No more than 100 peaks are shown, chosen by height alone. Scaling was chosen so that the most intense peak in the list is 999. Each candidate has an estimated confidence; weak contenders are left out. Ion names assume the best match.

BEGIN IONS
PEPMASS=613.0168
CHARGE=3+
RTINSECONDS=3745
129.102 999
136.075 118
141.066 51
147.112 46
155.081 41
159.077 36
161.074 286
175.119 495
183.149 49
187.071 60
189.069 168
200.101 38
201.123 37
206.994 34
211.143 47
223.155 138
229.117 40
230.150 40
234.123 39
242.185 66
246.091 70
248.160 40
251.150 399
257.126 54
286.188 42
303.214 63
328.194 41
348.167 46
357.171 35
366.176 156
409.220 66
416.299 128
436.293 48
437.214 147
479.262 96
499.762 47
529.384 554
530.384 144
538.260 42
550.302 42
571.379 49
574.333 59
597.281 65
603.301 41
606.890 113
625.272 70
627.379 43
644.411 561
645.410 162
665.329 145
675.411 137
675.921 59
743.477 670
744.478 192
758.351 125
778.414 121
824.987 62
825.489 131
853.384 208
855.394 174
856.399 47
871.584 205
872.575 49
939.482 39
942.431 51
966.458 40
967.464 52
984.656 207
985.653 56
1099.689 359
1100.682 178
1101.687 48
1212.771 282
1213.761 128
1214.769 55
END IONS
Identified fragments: 175.12 [y1]; 303.21 [y2]; 416.30 [y3]; 529.38 [y4]; 644.41 [y5]; 743.48 [y6]; 871.58 [y7]; 436.29 [y7^2]; 984.66 [y8]; 1099.69 [y9]; 1212.77 [y10]; 606.89 [y10^2]; 675.41 [y11^2]; 824.99 [y14^2]; 189.07 [b2]; 246.09 [b3]; 625.27 [b6]; 853.38 [b8]; 966.46 [b9]; 286.19 [y2-NH3]; 627.38 [y5-NH3]; 161.07 [a2]; 597.28 [a6]; 159.08 [int GE-CO]; 187.07 [int GE]; 201.12 [int LD-CO]; 223.16 [int LH-CO]; 229.12 [int LD]; 242.19 [int IK]; 251.15 [int LH]; 366.18 [int HLD]; 437.21 [int GELH]; 479.26 [int LHLD]; 530.38 [y4 13C]; 645.41 [y5 13C]; 744.48 [y6 13C]; 985.65 [y8 13C]
Candidates:
#1 GMGELHLDIKVDILKR (99%)
PTMs: none
Chemical formula: C81H141N23O23S
Bond coverage: 13 of 15
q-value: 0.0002
Precursor neutral mass: 1836.029 Da

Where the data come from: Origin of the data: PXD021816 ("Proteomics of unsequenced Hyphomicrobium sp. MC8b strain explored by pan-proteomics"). Organism of origin: Hyphomicrobium sp. MC8b. Recorded for this sample: strain: MC8b; material: cells; medium: mineral minimal medium; time: exponential phase; genome: PRJEB40967. The enzyme used for digestion was trypsin. Acquisition was done on Q Exactive HF.